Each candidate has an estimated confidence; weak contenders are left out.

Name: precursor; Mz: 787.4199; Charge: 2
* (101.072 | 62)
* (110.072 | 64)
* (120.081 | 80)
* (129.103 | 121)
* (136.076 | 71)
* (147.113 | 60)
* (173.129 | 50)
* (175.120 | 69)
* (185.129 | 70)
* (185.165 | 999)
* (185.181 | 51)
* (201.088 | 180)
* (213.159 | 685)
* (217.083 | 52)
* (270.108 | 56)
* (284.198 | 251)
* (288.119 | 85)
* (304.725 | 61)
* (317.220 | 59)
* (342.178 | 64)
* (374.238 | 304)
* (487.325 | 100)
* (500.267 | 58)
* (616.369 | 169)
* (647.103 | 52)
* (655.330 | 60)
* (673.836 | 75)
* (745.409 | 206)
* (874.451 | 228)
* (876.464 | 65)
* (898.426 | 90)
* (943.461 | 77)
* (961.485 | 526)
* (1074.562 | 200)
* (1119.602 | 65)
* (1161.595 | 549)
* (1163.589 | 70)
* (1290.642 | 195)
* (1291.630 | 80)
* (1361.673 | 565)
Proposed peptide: VIAESLSEEEIGGLK
ID confidence: firm
Elemental formula: C68H116N16O26
Calculated mass: 1572.8247 Da
Share of listed intensity explained: 84%
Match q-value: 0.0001
Order not shown by the fragments: V1-I2, G13-L14
Peak assignments:
129.103	y1-H2O
147.113	y1
185.129	internal IA
185.165	a2
201.088	internal AE
213.159	b2
217.083	internal ES
270.108	internal AES-H2O
284.198	b3
288.119	internal AES
317.220	y3
374.238	y4
487.325	y5
500.267	b5
616.369	y6
745.409	y7
874.451	y8
943.461	y9-H2O
961.485	y9
1074.562	y10
1161.595	y11
1290.642	y12
1361.673	y13

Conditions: Proteolysis was carried out with trypsin. MS instrument: Q Exactive.